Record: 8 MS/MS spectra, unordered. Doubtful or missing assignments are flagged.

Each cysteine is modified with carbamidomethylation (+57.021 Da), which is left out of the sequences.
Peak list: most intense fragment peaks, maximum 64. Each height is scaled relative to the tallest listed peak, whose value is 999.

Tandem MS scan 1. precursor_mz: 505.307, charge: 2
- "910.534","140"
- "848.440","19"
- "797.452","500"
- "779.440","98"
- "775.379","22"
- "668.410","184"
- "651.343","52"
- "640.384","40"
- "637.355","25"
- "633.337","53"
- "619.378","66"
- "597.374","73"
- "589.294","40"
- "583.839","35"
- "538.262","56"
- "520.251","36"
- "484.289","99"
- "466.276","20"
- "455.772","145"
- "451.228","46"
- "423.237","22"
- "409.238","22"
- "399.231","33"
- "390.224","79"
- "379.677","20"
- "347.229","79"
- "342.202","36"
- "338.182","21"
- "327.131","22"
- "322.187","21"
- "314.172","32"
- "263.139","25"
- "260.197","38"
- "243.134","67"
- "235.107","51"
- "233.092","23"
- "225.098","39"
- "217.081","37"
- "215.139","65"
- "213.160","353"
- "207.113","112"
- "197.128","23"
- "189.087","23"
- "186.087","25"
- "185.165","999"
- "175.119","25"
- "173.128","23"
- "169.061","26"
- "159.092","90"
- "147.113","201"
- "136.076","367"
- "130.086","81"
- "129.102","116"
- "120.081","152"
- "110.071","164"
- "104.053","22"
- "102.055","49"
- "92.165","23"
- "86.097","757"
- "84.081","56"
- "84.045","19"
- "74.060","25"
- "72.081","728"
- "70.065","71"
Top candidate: VLEALHSIK - 0.99
Peak identities: 147.113 y1; 260.197 y2; 347.229 y3; 484.289 y4; 597.374 y5; 668.410 y6; 797.452 y7; 399.231 y7(2+); 910.534 y8; 455.772 y8(2+); 213.160 b2; 342.202 b3; 129.102 y1-H2O; 130.086 y1-NH3; 466.276 y4-H2O; 779.440 y7-H2O; 390.224 y7-H2O(2+); 185.165 a2; 215.139 int LE-CO; 225.098 int HS; 243.134 int LE; 314.172 int LEA; 322.187 int ALH; 338.182 int LHS; 451.228 int EALH; 72.081 V immonium; 84.045 E-H2O immonium; 84.081 K-NH3 immonium; 86.097 L/I immonium; 102.055 E immonium; 110.071 H immonium

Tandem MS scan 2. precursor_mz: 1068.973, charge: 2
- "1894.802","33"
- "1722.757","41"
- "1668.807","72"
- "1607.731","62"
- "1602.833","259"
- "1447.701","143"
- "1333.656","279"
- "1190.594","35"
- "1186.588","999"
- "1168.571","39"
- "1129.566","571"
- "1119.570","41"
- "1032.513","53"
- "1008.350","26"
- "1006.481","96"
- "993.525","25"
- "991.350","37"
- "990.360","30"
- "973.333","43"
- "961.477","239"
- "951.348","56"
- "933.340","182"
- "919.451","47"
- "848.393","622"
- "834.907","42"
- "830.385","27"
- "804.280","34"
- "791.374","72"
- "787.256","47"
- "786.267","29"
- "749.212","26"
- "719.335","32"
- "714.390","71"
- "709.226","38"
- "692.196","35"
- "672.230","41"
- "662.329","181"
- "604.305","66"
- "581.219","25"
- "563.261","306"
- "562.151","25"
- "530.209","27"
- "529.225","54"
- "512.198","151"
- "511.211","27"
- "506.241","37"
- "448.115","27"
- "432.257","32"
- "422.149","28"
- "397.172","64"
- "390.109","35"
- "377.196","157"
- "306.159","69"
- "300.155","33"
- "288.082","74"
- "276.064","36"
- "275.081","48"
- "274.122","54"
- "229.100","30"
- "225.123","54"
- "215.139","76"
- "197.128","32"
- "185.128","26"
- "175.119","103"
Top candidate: ELGDDCNFGPALGEVGEAMR - 0.99
Peak identities: 175.119 y1; 306.159 y2; 377.196 y3; 506.241 y4; 563.261 y5; 662.329 y6; 791.374 y7; 848.393 y8; 961.477 y9; 1032.513 y10; 1129.566 y11; 1186.588 y12; 1333.656 y13; 1447.701 y14; 1607.731 y15; 1722.757 y16; 1894.802 y18; 300.155 b3; 530.209 b5; 804.280 b7; 951.348 b8; 830.385 y8-H2O; 1168.571 y12-H2O; 225.123 b2-H2O; 397.172 b4-H2O; 512.198 b5-H2O; 672.230 b6-H2O; 786.267 b7-H2O; 787.256 b7-NH3; 933.340 b8-H2O; 990.360 b9-H2O; 991.350 b9-NH3; 215.139 a2; 185.128 int AL; 275.081 int CN; 276.064 int DC; 288.082 int GDD; 390.109 int DCN; 422.149 int CNF; 448.115 int GDDC

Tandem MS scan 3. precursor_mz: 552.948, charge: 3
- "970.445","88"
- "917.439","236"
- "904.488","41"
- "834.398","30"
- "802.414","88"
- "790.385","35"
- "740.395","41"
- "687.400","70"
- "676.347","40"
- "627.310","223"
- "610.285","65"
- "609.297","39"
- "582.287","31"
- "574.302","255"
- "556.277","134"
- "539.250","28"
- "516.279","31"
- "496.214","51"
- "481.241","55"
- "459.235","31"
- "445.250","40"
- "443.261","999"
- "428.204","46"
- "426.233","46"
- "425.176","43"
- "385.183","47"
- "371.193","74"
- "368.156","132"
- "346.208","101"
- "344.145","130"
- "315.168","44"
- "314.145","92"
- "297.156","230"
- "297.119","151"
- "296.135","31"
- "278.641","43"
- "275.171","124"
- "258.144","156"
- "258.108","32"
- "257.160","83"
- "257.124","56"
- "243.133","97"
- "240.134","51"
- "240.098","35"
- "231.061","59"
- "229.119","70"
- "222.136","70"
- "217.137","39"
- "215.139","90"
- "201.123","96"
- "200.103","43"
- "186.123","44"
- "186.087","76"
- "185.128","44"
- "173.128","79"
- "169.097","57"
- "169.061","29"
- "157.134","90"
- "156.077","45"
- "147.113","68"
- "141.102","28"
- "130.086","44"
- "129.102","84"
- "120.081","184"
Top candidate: LEQGQAIDDLMPAQK - 0.99
Peak identities: 147.113 y1; 275.171 y2; 346.208 y3; 443.261 y4; 222.136 y4(2+); 574.302 y5; 802.414 y7; 917.439 y8; 243.133 b2; 371.193 b3; 556.277 b5; 627.310 b6; 740.395 b7; 970.445 b9; 129.102 y1-H2O; 130.086 y1-NH3; 257.160 y2-H2O; 258.144 y2-NH3; 426.233 y4-NH3; 539.250 b5-NH3; 609.297 b6-H2O; 610.285 b6-NH3; 215.139 a2; 141.102 int PA-CO; 157.134 int AI-CO; 169.097 int PA; 185.128 int AI; 186.087 int QG; 200.103 int QA; 201.123 int ID-CO; 229.119 int ID; 231.061 int DD; 240.098 int EQ-H2O; 257.124 int GQA; 258.108 int EQ; 297.156 int PAQ; 314.145 int QGQ; 344.145 int IDD; 385.183 int QGQA

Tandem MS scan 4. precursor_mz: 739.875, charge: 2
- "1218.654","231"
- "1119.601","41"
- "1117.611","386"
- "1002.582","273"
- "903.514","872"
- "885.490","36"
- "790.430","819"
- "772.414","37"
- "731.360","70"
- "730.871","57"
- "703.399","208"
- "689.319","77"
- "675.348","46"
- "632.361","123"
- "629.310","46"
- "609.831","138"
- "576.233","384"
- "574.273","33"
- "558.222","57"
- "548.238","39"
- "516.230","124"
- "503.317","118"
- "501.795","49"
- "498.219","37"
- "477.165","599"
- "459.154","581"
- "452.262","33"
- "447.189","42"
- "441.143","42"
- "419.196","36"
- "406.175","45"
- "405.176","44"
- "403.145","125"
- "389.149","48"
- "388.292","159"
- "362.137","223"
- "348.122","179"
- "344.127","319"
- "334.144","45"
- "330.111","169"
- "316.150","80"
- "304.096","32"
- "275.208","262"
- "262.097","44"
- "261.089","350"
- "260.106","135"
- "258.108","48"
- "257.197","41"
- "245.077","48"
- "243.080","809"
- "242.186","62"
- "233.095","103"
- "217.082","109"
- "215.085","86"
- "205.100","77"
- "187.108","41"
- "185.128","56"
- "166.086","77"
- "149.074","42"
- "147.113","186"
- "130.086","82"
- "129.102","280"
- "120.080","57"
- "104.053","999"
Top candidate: [+42.0106]-SMTDVLSAEDIKK - 0.99
Peak identities: 147.113 y1; 275.208 y2; 388.292 y3; 503.317 y4; 632.361 y5; 703.399 y6; 790.430 y7; 903.514 y8; 452.262 y8(2+); 1002.582 y9; 501.795 y9(2+); 1117.611 y10; 1218.654 y11; 609.831 y11(2+); 675.348 y12(2+); 261.089 b2; 362.137 b3; 477.165 b4; 576.233 b5; 689.319 b6; 129.102 y1-H2O; 130.086 y1-NH3; 257.197 y2-H2O; 772.414 y7-H2O; 243.080 b2-H2O; 344.127 b3-H2O; 459.154 b4-H2O; 558.222 b5-H2O; 233.095 a2; 334.144 a3; 548.238 a5; 730.871 prec-H2O(2+); 731.360 prec-NH3(2+); 217.082 int TD; 242.186 int IK; 245.077 int ED; 316.150 int TDV; 330.111 int MTD-H2O; 348.122 int MTD; 403.145 int SAED; 447.189 int MTDV; 104.053 M immonium

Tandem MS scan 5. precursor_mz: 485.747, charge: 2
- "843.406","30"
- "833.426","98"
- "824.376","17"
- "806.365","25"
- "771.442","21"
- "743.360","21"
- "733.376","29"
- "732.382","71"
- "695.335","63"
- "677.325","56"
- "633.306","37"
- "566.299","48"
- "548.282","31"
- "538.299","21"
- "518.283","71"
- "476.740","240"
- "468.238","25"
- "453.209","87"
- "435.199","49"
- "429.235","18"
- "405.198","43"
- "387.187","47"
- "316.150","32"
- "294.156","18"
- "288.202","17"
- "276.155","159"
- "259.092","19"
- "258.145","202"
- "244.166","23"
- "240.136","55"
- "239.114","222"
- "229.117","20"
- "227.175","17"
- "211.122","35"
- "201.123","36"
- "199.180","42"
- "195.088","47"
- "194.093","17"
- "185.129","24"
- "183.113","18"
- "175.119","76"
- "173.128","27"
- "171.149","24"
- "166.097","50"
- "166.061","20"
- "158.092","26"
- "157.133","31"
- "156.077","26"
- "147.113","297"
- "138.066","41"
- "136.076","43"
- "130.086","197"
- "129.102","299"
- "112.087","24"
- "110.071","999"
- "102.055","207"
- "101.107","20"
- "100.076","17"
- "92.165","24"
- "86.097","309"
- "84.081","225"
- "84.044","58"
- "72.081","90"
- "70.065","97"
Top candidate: HTVDIEEK - 0.99
Peak identities: 147.113 y1; 276.155 y2; 405.198 y3; 518.283 y4; 633.306 y5; 732.382 y6; 833.426 y7; 239.114 b2; 453.209 b4; 566.299 b5; 695.335 b6; 824.376 b7; 129.102 y1-H2O; 130.086 y1-NH3; 258.145 y2-H2O; 387.187 y3-H2O; 435.199 b4-H2O; 548.282 b5-H2O; 677.325 b6-H2O; 806.365 b7-H2O; 538.299 a5; 476.740 prec-H2O(2+); 173.128 int TV-CO; 183.113 int TV-H2O; 201.123 int TV; 229.117 int DI; 259.092 int EE; 316.150 int TVD; 429.235 int TVDI; 72.081 V immonium; 84.044 E-H2O immonium; 84.081 K-NH3 immonium; 86.097 L/I immonium; 101.107 K immonium; 102.055 E immonium; 110.071 H immonium

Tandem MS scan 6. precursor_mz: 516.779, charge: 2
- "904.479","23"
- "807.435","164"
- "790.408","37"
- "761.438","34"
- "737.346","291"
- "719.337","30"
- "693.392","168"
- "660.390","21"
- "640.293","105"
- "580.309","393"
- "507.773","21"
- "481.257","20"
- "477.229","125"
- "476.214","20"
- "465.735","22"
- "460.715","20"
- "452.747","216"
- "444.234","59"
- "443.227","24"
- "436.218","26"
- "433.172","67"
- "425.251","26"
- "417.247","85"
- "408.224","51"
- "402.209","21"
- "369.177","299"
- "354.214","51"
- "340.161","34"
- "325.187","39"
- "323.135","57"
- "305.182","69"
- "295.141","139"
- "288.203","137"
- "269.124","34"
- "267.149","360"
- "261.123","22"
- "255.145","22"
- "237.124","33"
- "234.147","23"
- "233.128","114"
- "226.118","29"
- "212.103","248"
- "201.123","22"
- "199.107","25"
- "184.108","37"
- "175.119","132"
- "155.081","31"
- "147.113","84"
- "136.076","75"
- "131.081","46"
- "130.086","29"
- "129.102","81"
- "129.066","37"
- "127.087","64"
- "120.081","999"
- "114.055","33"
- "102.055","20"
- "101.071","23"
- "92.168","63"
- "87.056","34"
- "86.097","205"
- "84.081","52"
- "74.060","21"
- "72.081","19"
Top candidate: AGPNIYELR - 0.99
Peak identities: 175.119 y1; 288.203 y2; 417.247 y3; 580.309 y4; 693.392 y5; 807.435 y6; 904.479 y7; 452.747 y7(2+); 481.257 y8(2+); 129.066 b2; 226.118 b3; 340.161 b4; 790.408 y6-NH3; 444.234 y7-NH3(2+); 323.135 b4-NH3; 436.218 b5-NH3; 101.071 a2; 507.773 prec-H2O(2+); 269.124 int GPN; 325.187 int PNI; 86.097 L/I immonium; 87.056 N immonium; 102.055 E immonium; 136.076 Y immonium
Apparently also in the isolation window: FFPYGDASK [z=2] - 147.113 y1; 305.182 y3; 477.229 y5; 640.293 y6; 737.346 y7

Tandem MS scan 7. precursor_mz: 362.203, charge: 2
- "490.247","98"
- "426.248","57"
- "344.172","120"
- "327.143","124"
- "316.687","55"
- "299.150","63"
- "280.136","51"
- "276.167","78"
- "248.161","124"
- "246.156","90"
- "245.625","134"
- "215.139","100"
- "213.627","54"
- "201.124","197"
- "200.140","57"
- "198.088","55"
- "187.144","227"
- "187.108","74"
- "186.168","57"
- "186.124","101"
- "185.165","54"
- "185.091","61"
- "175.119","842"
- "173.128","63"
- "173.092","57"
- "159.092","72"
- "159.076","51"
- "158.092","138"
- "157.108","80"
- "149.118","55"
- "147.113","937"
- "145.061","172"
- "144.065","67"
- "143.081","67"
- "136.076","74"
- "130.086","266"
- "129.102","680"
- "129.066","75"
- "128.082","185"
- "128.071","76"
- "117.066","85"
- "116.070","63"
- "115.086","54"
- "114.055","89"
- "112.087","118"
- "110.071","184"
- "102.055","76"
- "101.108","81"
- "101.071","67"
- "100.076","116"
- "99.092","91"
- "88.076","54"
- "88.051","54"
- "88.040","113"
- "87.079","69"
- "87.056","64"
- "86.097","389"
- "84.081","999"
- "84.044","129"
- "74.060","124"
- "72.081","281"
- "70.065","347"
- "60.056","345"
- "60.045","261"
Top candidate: none found

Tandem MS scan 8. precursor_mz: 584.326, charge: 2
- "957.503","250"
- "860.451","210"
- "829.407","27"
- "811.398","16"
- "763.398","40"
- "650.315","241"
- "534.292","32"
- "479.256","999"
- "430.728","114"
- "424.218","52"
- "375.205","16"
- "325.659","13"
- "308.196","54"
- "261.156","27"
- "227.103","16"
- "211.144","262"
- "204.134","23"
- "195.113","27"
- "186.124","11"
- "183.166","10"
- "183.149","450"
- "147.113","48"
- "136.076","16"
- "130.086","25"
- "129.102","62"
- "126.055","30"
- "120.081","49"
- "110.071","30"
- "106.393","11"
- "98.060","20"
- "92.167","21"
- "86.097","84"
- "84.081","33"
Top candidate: none found

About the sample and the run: Origin (species): Mus musculus. The study tests a simple gas-curtain device (NanoBlow) that keeps contaminant ions out of the mass spectrometer inlet during nanoLC-MS. A mouse brain tryptic digest was injected repeatedly at two peptide loads to follow contaminant build-up and peptide identifications over many injections. Digest: trypsin. Data were collected with HCD fragmentation on Q Exactive.